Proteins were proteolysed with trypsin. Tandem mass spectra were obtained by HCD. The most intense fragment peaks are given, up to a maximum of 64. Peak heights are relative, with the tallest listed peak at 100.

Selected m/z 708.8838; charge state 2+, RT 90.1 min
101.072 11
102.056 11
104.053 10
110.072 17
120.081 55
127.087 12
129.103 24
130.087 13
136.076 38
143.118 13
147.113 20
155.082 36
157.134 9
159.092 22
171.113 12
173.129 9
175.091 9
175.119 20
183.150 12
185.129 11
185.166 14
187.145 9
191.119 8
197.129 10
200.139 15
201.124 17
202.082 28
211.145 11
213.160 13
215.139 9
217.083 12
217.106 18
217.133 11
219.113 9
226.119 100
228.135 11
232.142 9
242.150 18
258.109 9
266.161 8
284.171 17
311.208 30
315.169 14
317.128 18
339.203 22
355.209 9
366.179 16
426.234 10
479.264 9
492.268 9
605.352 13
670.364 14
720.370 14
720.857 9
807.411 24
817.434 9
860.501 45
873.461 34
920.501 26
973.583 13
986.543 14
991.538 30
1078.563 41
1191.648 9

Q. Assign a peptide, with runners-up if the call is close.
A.
#1 PGALSALSDLHAHK (99%)

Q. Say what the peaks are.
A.
* 147.113 = y1
* 284.171 = y2
* 355.209 = y3
* 492.268 = y4
* 605.352 = y5
* 807.411 = y7
* 920.501 = y8
* 991.538 = y9
* 1078.563 = y10
* 1191.648 = y11
* 155.082 = b2
* 226.119 = b3
* 339.203 = b4
* 426.234 = b5
* 129.103 = y1-H2O
* 130.087 = y1-NH3
* 266.161 = y2-H2O
* 479.264 = b6-H2O
* 127.087 = a2
* 311.208 = a4
* 242.150 = internal GAL
* 366.179 = internal DLH
* 110.072 = immonium H

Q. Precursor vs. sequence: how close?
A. The theoretical m/z is 708.8833, which gives an error of +0.7 ppm.

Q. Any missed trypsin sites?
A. No.